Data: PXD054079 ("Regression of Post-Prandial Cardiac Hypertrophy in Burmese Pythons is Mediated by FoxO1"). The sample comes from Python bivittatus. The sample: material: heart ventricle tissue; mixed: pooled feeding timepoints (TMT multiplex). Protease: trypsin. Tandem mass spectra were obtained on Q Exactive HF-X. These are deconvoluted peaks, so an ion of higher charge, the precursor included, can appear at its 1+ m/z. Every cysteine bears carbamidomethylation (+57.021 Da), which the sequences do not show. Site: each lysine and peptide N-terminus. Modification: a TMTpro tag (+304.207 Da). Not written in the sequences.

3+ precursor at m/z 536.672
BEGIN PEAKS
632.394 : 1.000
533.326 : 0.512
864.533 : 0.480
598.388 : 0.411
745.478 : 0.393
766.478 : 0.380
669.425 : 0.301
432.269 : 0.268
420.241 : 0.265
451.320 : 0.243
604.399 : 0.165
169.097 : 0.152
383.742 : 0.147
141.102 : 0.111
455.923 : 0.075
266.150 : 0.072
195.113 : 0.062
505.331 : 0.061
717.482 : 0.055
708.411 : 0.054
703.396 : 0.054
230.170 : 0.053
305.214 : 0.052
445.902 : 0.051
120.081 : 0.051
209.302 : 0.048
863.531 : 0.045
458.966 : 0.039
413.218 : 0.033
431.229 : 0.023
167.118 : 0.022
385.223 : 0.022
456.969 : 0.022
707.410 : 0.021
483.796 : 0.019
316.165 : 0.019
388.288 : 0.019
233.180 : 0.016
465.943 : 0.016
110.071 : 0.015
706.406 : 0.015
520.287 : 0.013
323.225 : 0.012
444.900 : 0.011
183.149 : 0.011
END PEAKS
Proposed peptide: DLVIPPAFK
Match confidence: 99%
Chemical formula: C65[13C]14H128N12[15N]4O18; Theoretical neutral mass: 1606.9944 Da; Share of listed intensity explained: 82%; Bond coverage: 8 of 8; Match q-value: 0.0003; From protein: Titin (TTN, A0A9F5I8Y1); Residues: 21437-21445; Protein's organism: Python bivittatus; Residues whose order the peaks leave open: none
Assignments:
immonium F	120.081
int(PA-28)	141.102
int(PP-28)	167.118
int(PA)	169.097
int(PP)	195.113
int(PPA)	266.150
cleaved tag	305.214
int(PAF)	316.165
y4^2+	383.742
int(PPAF)	413.218
b1	420.241
y5^2+	432.269
y1	451.320
a2	505.331
b2	533.326
y2	598.388
a3	604.399
b3	632.394
y3	669.425
a4	717.482
b4	745.478
y4	766.478
y5	863.531